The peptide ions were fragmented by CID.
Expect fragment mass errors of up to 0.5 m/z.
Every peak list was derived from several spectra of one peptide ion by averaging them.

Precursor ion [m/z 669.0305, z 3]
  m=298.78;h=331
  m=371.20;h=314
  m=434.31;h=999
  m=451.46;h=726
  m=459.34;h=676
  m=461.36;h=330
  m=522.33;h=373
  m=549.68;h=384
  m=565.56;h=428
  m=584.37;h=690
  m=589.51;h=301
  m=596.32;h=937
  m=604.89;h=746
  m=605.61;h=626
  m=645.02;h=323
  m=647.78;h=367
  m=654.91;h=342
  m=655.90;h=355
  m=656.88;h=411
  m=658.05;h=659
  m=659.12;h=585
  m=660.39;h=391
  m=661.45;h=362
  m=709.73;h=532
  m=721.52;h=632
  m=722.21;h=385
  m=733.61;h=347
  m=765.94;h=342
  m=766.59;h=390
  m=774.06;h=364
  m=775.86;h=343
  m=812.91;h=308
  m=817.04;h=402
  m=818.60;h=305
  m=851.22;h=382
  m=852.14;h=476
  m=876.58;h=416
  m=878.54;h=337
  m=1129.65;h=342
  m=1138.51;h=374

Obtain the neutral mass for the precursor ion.
2004.070 Da [(m/z − 1.00728) × 3].

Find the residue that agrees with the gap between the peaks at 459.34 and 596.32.
Here the gap is 136.98, a match for histidine (H) with its residue mass of 137.06.

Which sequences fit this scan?
(itraq8)-GVQSTVFDTGIHGLGGR
Match probability: 99%
Other candidates: none close

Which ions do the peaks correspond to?
434.31 is y9(2+), 596.32 is y6, 459.34 is y5, 565.56 is y11(2+), 876.58 is b6, 766.59 is y8, 774.06 is b12(2+), 1129.65 is y11, 461.36 is b2, 589.51 is b3

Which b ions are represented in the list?
b2, b3, b6 and b12.

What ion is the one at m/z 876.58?
The peak at m/z 876.58 is the ion b6, which here means the first 6 residues (GVQSTV), charge 1+.

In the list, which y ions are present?
y5, y6, y8, y9 and y11.